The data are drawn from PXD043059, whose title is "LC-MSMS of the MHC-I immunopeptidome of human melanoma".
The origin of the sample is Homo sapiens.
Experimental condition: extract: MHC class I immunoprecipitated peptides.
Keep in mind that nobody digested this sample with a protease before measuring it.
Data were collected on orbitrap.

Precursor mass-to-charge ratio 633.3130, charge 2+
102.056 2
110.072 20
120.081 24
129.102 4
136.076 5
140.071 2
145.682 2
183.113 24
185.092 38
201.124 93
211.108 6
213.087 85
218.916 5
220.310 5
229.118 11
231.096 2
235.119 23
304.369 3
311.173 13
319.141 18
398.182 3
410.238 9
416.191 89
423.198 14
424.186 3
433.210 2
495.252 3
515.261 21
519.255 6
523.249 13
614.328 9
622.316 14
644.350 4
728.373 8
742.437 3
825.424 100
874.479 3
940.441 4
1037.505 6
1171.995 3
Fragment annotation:
| m/z | ion |
|---|---|
| 319.141 | y2 +HY |
| 416.191 | y3 +P |
| 515.261 | y4 +V |
| 614.328 | y5 +V |
| 728.373 | y6 +N |
| 825.424 | y7 +P |
| 1037.505 | y9 +PD |
| 519.255 | y9^2 |
| 229.118 | b2 +EV |
| 398.182 | y3-18 |
| 211.108 | b2-18 |
| 102.056 | a1 |
| 201.124 | a2 |
| 185.092 | int. PD-28 |
| 213.087 | int. PD |
| 235.119 | int. PH |
| 311.173 | int. PNV |
| 410.238 | int. PNVV |
| 523.249 | int. PDPNV |
| 622.316 | int. PDPNVV |
| 644.350 | int. PNVVPH |
| 110.072 | imm. H |
| 136.076 | imm. Y |
Match: EVPDPNVVPHY, very strong
Chemical formula: C58H84N14O18
Calculated monoisotopic mass: 1264.6088 Da
Precursor mass error: +2.1 ppm
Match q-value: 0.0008
Source protein: Man(5)GlcNAc(2)-PP-dolichol translocation protein RFT1 (RFT1, Q96AA3)
Residues: 109-119
Protein's organism: Homo sapiens
Stretches of unproven order: E1-V2, P3-D4, H10-Y11